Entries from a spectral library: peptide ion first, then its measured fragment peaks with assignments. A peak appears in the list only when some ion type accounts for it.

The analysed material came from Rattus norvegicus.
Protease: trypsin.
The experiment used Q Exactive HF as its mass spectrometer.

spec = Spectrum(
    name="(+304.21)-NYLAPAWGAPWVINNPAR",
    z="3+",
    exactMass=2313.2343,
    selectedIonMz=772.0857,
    mz=np.array([136.076,141.102,159.092,169.097,175.119,244.108,256.144,284.140,305.214,315.145,326.181,343.209,355.176,383.206,412.198,419.257,457.252,483.235,554.325,571.294,582.320,667.409,684.379,695.405,738.447,766.442,783.447,863.495,906.537,934.531,969.526,1049.554,1066.579,1120.609,1137.616,1177.631,1194.638,1248.670,1380.718,1451.753,1548.809]),
    i=np.array([4,7,34,9,5,4,11,17,2,3,6,6,4,7,11,8,4,4,4,10,25,5,25,43,4,93,33,4,3,27,20,5,100,4,8,14,26,6,8,3,4]),
    ion=["immonium Y","int AP-CO","immonium W","int AP","y1","int WG","int PW-CO","int PW","tag ion","int AWG","y3-NH3","y3","int PAW","int PWV","int PAWG","b1","y4","int PAWGA","a2","y5","b2","a3","y6","b3","a4","b4","y7","b5","a6","b6","y8","y9-NH3","y9","b7","y10","b8","y11","b9","y12","y13","y14"]
)
Conf.: almost certain

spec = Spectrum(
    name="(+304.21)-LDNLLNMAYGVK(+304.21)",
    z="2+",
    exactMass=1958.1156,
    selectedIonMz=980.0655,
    mz=np.array([136.076,305.214,390.303,418.298,451.320,533.325,550.388,607.410,647.368,732.457,760.452,770.473,841.510,845.541,873.536,959.585,972.551,987.578,1086.593,1090.625,1118.620,1172.629,1189.656,1199.678,1324.726,1352.720,1409.743,1426.805,1508.810,1541.837]),
    i=np.array([10,29,16,32,100,59,21,79,54,36,88,70,55,10,74,10,35,84,50,10,68,9,68,31,10,32,26,18,23,12]),
    ion=["immonium Y","tag ion","a1","b1","y1","b2","y2","y3","b3","a4","b4","y4","y5","a5","b5","a6","y6","b6","y7","a7","b7","b8-NH3","b8","y8","a9","b9","b10","y10","b11","y11"]
)
Conf.: almost certain

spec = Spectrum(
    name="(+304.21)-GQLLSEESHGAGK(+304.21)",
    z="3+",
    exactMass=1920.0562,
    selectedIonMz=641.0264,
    mz=np.array([110.071,195.088,217.082,225.098,305.214,451.320,490.294,508.342,579.379,603.378,636.400,716.463,773.458,785.484,803.496,860.491,914.527,932.539,989.535,1061.580,1120.618,1130.604,1148.612,1205.607,1257.682,1267.660,1285.668,1342.690,1413.731,1921.056]),
    i=np.array([100,6,6,7,22,25,18,27,21,39,77,36,35,10,19,19,7,19,6,27,6,13,29,9,7,7,8,18,6,43]),
    ion=["immonium H","int HG","int SE","int SH","tag ion","y1","b2","y2","y3","b3","y4","b4","y5","b5-H2O","b5","y6","b6-H2O","b6","y7","b7","a8","b8-H2O","b8","y9","a9","b9-H2O","b9","b10","b11","precursor"]
)
Conf.: almost certain